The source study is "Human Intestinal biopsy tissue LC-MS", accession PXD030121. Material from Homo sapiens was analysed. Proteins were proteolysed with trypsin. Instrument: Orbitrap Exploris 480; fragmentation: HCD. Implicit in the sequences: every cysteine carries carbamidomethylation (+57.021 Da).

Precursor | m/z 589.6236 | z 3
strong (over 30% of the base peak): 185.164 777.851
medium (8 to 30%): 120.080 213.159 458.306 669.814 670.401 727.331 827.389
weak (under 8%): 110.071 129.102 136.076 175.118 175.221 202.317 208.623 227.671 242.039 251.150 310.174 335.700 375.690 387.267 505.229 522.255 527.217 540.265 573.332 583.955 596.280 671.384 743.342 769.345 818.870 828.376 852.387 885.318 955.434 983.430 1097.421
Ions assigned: none made
ID: unknown
Observed mass: 1765.849 Da